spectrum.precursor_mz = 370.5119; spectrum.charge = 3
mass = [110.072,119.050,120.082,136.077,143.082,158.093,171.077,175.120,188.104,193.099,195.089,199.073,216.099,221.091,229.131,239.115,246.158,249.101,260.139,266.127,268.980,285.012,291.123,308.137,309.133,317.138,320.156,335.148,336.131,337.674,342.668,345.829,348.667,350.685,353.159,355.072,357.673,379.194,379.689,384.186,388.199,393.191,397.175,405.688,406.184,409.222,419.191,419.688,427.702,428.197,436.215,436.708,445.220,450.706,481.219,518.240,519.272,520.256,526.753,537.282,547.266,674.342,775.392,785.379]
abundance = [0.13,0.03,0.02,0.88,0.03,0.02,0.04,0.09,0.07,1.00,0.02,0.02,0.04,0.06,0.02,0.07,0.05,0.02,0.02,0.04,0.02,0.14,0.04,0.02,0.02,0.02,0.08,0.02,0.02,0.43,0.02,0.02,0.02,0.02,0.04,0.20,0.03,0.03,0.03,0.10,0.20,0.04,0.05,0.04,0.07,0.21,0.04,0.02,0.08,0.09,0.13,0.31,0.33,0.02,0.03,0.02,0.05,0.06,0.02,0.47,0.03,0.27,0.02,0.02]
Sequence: GYNTHQYAR 0.99
PTMs: none
Intensity explained: 78%
Source protein: Protein Wnt-7a (WNT7A, O00755)
Position in protein: 312-320
Neutral mass: 1108.514 Da
Marked peaks:
a2+: 193.099
imm(Y): 136.077
y4+: 537.282
y5++: 337.674
y7++: 445.220
y7-NH3++: 436.708
y5+: 674.342
y3+: 409.222
y6++: 388.199
y7-H2O++: 436.215
imm(H): 110.072
y1+: 175.120
int TH: 239.115
int NT-CO: 188.104
y4-NH3+: 520.256
b2+: 221.091
y2+: 246.158
y4-H2O+: 519.272
int NT: 216.099
int NTH: 353.159
int HQ: 266.127
y6-H2O++: 379.194
int NTHQ: 481.219
y6-NH3++: 379.689
int NTH-H2O: 335.148
y6+: 775.392
y8-NH3++: 518.240
y1-NH3+: 158.093
y8++: 526.753
y2-NH3+: 229.131

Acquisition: Organism: Homo sapiens. enzyme=trypsin. Fragmentation was done with HCD.